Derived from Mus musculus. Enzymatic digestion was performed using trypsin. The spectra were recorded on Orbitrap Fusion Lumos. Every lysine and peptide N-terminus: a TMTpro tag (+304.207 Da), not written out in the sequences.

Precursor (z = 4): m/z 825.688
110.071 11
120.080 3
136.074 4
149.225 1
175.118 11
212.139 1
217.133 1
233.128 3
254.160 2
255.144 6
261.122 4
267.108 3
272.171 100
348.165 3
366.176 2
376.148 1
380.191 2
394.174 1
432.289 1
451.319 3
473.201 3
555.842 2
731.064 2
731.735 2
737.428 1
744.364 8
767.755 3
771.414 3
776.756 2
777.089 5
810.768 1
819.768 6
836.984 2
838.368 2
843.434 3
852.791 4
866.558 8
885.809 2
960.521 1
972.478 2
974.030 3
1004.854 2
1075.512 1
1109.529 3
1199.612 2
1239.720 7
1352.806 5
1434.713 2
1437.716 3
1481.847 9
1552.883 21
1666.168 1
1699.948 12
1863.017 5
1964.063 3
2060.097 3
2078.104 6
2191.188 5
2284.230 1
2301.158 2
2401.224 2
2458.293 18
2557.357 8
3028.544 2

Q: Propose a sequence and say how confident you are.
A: {"KEPFELEAFYTNLHEVPYPDPR": "very high, 99%"}

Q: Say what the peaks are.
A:
175.118: y1
272.171: y2
744.364: y6
843.434: y7
972.478: y8
1109.529: y9
1437.716: y12
866.558: b2
555.842: b4++
1239.720: b5
1352.806: b6
1481.847: b7
1552.883: b8
1699.948: b9
1863.017: b10
1964.063: b11
2078.104: b12
2191.188: b13
776.756: b14+++
819.768: b15+++
852.791: b16+++
3028.544: b20
254.160: y2-H2O
255.144: y2-NH3
974.030: b11-NH3++
2060.097: b12-H2O
233.128: int(PY-CO)
261.122: int(PY)
267.108: int(HE)
348.165: int(HEV-H2O)
366.176: int(HEV)
376.148: int(YPD)
380.191: int(LHE)
473.201: int(PYPD)
110.071: immonium H
120.080: immonium F
136.074: immonium Y
777.089: b14+++ isotope